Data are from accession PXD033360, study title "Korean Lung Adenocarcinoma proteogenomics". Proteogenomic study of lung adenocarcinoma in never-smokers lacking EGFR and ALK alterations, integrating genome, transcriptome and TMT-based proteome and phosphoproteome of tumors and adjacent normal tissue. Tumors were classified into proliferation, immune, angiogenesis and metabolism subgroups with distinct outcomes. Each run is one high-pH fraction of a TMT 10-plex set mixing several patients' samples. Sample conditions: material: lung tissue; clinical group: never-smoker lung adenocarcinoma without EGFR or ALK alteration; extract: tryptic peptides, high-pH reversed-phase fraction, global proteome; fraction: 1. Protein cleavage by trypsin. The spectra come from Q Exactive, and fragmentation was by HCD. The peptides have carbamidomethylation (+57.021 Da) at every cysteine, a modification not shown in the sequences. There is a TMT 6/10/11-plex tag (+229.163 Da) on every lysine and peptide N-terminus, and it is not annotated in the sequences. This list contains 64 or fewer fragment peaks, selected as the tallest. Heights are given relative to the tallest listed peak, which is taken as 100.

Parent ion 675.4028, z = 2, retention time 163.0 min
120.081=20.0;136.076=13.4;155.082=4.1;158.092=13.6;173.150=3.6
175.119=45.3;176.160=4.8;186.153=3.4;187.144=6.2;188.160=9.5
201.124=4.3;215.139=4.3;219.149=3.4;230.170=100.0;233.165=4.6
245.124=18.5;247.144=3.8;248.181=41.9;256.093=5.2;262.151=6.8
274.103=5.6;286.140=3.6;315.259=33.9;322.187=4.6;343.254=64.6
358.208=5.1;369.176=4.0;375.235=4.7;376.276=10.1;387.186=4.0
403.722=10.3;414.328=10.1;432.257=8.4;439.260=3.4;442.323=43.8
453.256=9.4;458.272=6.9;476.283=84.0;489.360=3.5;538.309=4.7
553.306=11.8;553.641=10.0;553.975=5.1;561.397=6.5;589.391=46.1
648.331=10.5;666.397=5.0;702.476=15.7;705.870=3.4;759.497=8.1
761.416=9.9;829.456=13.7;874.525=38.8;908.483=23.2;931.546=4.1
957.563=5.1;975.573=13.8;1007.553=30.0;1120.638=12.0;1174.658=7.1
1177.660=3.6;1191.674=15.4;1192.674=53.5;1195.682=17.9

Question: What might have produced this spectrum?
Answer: LVFIGDTLSR [99%]

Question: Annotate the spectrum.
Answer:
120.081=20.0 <immonium F>;136.076=13.4 <?>;155.082=4.1 <?>;158.092=13.6 <y1-NH3+>;173.150=3.6 <?>
175.119=45.3 <y1+>;176.160=4.8 <?>;186.153=3.4 <?>;187.144=6.2 <internal TL-CO>;188.160=9.5 <?>
201.124=4.3 <internal LS>;215.139=4.3 <internal TL>;219.149=3.4 <internal VF-CO>;230.170=100.0 <whole tag>;233.165=4.6 <?>
245.124=18.5 <y2-NH3+>;247.144=3.8 <internal VF>;248.181=41.9 <?>;256.093=5.2 <internal GDT-H2O>;262.151=6.8 <y2+>
274.103=5.6 <internal GDT>;286.140=3.6 <internal IGD>;315.259=33.9 <a1+>;322.187=4.6 <?>;343.254=64.6 <b1+>
358.208=5.1 <y3-NH3+>;369.176=4.0 <?>;375.235=4.7 <y3+>;376.276=10.1 <?>;387.186=4.0 <internal IGDT>
403.722=10.3 <?>;414.328=10.1 <a2+>;432.257=8.4 <?>;439.260=3.4 <?>;442.323=43.8 <b2+>
453.256=9.4 <?>;458.272=6.9 <y4-H2O+>;476.283=84.0 <y4+>;489.360=3.5 <?>;538.309=4.7 <?>
553.306=11.8 <?>;553.641=10.0 <?>;553.975=5.1 <?>;561.397=6.5 <a3+>;589.391=46.1 <b3+>
648.331=10.5 <y6+>;666.397=5.0 <parent-H2O++>;702.476=15.7 <b4+>;705.870=3.4 <?>;759.497=8.1 <b5+>
761.416=9.9 <y7+>;829.456=13.7 <?>;874.525=38.8 <b6+>;908.483=23.2 <y8+>;931.546=4.1 <?>
957.563=5.1 <b7-H2O+>;975.573=13.8 <b7+>;1007.553=30.0 <y9+>;1120.638=12.0 <?>;1174.658=7.1 <?>
1177.660=3.6 <?>;1191.674=15.4 <?>;1192.674=53.5 <?>;1195.682=17.9 <?>

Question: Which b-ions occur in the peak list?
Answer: b1, b2, b3, b4, b5, b6 and b7.

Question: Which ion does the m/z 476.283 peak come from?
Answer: The peak at m/z 476.283 belongs to y4+, i.e. the last 4 residues (TLSR), charge 1+.